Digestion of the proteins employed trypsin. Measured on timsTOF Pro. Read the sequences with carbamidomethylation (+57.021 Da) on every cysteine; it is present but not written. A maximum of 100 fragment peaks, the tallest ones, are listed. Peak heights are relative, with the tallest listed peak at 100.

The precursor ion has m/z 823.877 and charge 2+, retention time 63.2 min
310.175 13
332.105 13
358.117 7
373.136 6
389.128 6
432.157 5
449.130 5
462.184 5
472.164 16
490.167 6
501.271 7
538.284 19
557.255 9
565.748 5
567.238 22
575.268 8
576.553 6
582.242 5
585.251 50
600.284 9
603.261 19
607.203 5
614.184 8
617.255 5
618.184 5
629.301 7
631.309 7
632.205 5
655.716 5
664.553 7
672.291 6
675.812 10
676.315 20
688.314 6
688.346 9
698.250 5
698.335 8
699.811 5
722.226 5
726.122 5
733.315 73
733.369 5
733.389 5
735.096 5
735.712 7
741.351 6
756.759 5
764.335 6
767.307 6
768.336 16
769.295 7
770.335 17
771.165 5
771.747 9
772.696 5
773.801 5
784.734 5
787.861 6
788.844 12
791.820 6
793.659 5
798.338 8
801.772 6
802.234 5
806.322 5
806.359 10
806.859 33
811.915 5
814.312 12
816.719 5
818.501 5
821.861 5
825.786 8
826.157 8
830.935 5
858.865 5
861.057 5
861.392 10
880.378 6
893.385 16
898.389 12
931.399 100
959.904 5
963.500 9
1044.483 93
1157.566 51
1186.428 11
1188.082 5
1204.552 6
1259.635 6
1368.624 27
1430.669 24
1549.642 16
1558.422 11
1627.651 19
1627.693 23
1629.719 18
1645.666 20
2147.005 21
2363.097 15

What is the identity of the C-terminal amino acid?
K = lysine.

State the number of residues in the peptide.
14 residues in total.

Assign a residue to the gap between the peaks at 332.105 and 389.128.
The residue mass of glycine (G) is 57.021, which matches the gap of 57.023.

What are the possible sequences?
SEDGTLLYDDIDYK
Confidence in the match: 0.99

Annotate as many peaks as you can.
- y2, 310.175
- b3, 332.105
- b4, 389.128
- b5-H2O, 472.164
- y4, 538.284
- a6, 575.268
- b6-H2O, 585.251
- b6, 603.261
- b7-H2O, 698.335
- y6, 768.336
- b8-H2O, 861.392
- y7, 931.399
- y8, 1044.483
- y9, 1157.566
- y12, 1430.669

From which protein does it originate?
alcohol dehydrogenase (NADP(+)) (A0A8C7TA90, Oncorhynchus mykiss), residues 166 to 179 (shared; other genes: 6).

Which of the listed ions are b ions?
b3, b4 and b6.

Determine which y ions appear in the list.
y2, y4, y6, y7, y8, y9 and y12.